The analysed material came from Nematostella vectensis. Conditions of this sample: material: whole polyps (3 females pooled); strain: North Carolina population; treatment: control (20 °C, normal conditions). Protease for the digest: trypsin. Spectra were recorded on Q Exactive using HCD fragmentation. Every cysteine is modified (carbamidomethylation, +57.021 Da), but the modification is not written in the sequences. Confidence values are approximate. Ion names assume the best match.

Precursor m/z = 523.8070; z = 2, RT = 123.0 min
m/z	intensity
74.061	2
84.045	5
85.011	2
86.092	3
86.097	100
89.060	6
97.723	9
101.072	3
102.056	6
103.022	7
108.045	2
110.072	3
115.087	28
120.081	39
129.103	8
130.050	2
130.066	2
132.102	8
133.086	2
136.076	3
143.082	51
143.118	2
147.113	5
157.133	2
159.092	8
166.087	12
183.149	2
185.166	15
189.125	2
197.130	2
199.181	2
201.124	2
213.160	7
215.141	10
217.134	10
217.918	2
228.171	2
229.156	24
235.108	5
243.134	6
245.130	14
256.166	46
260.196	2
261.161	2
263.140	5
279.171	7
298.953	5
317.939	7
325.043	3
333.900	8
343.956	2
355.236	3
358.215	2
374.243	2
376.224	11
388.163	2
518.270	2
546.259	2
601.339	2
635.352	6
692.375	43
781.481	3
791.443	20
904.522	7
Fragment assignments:
- y1 +K, 147.113
- y2 +L, 260.196
- y3 +N, 374.243
- y6 +GGF, 635.352
- y7 +G, 692.375
- y8 +V, 791.443
- y9 +L, 904.522
- b1 +[+43.0058]-V, 143.082
- b2 +L, 256.166
- b3 +V, 355.236
- y1-H2O, 129.103
- a1, 115.087
- a2, 228.171
- internal LV-CO, 185.166
- internal LV, 213.160
- immonium L/I, 86.097
- immonium F, 120.081
Call: [+43.0058]-VLVGGGFNLK, fairly confident
Calculated monoisotopic mass: 1045.5920 Da | Error: +7.1 ppm | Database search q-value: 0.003 | Source protein: Nocturnin (NEMVEDRAFT_v1g245997, A7SLA8) | Taxon: Nematostella vectensis | Order not shown by the fragments: G5-F7